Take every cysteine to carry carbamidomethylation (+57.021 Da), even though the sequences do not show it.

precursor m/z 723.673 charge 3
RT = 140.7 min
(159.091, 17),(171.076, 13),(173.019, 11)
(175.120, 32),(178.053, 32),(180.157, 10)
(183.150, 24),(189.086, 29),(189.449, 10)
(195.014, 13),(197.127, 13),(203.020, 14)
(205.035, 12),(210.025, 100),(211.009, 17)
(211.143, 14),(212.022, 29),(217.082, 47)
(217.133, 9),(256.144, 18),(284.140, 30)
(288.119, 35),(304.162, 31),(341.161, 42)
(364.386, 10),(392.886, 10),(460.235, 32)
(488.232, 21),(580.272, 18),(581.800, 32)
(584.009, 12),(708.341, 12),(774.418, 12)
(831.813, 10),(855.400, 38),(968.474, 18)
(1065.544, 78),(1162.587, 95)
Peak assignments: 159.091 is immonium W, 175.120 is y1, 183.150 is int. PL-CO, 189.086 is a2, 211.143 is int. PL, 217.082 is b2, 256.144 is int. PW-CO, 284.140 is int. PW, 288.119 is b3, 304.162 is y2, 341.161 is int. PWG, 488.232 is int. PWGF, 580.272 is y4, 581.800 is y9^2+, 708.341 is y5, 855.400 is y6, 968.474 is y7, 1065.544 is y8, 1162.587 is y9
Best candidate: SEAMTPWGFPPLFQFEER (prob. 0.99)
PTMs: none; Molecular formula: C102H141N23O28S; Matched intensity: 63%; Bond coverage: 10 of 17

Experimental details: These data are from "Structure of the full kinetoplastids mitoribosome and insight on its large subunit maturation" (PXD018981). The study's record names Leishmania tarentolae and Trypanosoma cruzi cruzi. Peptides were produced with trypsin as the protease. Instrument and fragmentation method: Q Exactive, HCD.